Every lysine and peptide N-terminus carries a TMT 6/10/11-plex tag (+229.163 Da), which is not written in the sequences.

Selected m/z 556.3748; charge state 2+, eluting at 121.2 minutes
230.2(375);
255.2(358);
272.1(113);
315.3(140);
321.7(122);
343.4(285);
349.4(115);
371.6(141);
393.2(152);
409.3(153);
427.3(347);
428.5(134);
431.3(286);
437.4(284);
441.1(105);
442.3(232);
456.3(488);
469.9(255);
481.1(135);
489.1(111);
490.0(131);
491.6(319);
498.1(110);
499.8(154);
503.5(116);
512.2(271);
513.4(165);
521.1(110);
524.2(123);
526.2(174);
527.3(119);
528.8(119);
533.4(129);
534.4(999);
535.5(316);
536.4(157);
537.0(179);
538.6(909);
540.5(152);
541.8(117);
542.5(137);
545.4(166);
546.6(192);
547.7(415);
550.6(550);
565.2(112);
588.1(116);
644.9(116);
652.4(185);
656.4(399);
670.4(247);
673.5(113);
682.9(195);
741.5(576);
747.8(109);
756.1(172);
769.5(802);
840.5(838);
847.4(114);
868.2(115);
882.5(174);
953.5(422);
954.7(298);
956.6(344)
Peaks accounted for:
272.1	y2
315.3	a1
442.3	y4
456.3	b2
547.7	precursor-18^2
652.4	b4-18
656.4	y6
670.4	b4
741.5	b5
769.5	y7
840.5	b6
Rank 1: LITIAVPR [0.95]
PTMs: only the fixed ones; Elemental formula: C49[13C]4H95N12[15N]O12; Theoretical neutral mass: 1110.7328 Da; Error: +2.0 ppm; Bonds covered: 5 of 7; Residues whose order the peaks leave open: T3-I4, P7-R8

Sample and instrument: Proteins were subjected to digestion with trypsin. Fragmentation: CID; instrument: Orbitrap Fusion Lumos. Expect fragment mass errors of up to 0.5 m/z.